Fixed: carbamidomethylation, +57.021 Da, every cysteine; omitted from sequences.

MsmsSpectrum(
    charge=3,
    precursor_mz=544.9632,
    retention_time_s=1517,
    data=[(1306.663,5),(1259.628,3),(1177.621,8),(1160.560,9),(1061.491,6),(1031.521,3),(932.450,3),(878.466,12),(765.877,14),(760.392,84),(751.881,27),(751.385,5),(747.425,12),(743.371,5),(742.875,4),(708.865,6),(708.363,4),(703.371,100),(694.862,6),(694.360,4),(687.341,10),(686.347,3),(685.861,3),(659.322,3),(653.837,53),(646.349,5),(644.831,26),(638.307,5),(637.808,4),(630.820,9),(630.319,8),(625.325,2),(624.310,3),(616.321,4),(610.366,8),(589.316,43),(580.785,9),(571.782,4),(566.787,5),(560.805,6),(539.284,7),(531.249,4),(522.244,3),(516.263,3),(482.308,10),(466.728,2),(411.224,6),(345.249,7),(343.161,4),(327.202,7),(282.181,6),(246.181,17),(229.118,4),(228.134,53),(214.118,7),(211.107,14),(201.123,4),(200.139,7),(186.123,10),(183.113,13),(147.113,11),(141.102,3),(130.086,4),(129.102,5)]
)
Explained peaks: 147.113 y1, 246.181 y2, 345.249 y3, 482.308 y4, 610.366 y5, 747.425 y6, 878.466 y7, 560.805 y8^2, 1177.621 y9, 589.316 y9^2, 1306.663 y10, 653.837 y10^2, 703.371 y11^2, 760.392 y12^2, 228.134 b2, 327.202 b3, 129.102 y1-H2O, 130.086 y1-NH3, 644.831 y10-H2O^2, 694.862 y11-NH3^2, 751.385 y12-H2O^2, 751.881 y12-NH3^2, 211.107 b2-NH3, 200.139 a2, 539.284 prec-NH3^3, 186.123 int. NV-CO, 201.123 int. VE-CO, 214.118 int. NV, 229.118 int. VE, 343.161 int. NVE
Top candidate: INVEGK(+114.04)MHQHVVK
Chance of being right: 0.90
Formula: C70H117N23O20S; Calculated mass: 1631.8566 Da; Explained intensity: 76%; Measured neutral mass: 1631.868 Da; Cleavage: one end was not made by the enzyme; Order not fixed by the main ion series: none

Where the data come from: The sample under study is from Homo sapiens. Conditions of this sample: strain: U2OS; material: cells; genotype: overexpression of TMEM55B-GFP; extract: GFP immunoprecipitation, gel bands. Peptides were produced with trypsin as the protease. The spectra come from Orbitrap Fusion Lumos, and fragmentation was by HCD.